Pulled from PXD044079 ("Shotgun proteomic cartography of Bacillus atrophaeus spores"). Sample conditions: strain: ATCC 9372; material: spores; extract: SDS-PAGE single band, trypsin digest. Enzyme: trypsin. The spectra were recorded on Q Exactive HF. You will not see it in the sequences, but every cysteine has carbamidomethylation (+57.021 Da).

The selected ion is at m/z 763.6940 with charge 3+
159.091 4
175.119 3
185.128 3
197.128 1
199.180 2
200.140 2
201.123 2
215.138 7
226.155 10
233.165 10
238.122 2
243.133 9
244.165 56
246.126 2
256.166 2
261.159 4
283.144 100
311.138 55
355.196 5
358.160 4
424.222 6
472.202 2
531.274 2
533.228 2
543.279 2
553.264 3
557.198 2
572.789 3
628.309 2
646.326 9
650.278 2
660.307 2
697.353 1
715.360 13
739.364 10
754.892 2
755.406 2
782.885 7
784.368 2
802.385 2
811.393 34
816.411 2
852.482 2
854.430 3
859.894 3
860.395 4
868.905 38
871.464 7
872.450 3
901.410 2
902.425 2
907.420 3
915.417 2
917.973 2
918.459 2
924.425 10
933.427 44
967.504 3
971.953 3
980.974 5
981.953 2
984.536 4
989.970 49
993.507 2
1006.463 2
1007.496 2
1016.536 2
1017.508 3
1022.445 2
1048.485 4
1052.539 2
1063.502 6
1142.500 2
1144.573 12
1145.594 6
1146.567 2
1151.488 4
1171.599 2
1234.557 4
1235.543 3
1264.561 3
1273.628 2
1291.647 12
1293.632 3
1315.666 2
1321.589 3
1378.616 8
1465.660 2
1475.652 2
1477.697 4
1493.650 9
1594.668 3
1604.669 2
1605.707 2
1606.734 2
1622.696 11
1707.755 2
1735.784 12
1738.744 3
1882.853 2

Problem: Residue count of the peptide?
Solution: The peptide has 19 residues.

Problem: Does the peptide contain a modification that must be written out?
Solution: Modifications to report: none.

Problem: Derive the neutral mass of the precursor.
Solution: 2288.060 Da, the result of (m/z minus 1.00728) times 3.

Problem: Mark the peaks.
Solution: 244.165 [y2]; 531.274 [y5]; 715.360 [y7]; 871.464 [y8]; 984.536 [y9]; 1144.573 [y10]; 572.789 [y10 2+]; 1291.647 [y11]; 646.326 [y11 2+]; 739.364 [y12 2+]; 782.885 [y13 2+]; 811.393 [y14 2+]; 868.905 [y15 2+]; 933.427 [y16 2+]; 989.970 [y17 2+]; 1063.502 [y18 2+]; 311.138 [b2]; 424.222 [b3]; 553.264 [b4]; 226.155 [y2-H2O]; 355.196 [y3-H2O]; 697.353 [y7-H2O]; 854.430 [y8-NH3]; 1273.628 [y11-H2O]; 802.385 [y14-H2O 2+]; 859.894 [y15-H2O 2+]; 860.395 [y15-NH3 2+]; 924.425 [y16-H2O 2+]; 980.974 [y17-H2O 2+]; 650.278 [b5-H2O]; 283.144 [a2]; 215.138 [internal LE-CO]; 233.165 [internal FL-CO]; 243.133 [internal LE]; 261.159 [internal FL]; 358.160 [internal LED]; 472.202 [internal PSGTE]; 159.091 [imm W]

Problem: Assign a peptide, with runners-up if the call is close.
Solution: YFLEDGSWFCLRPSGTEPK, probability 99%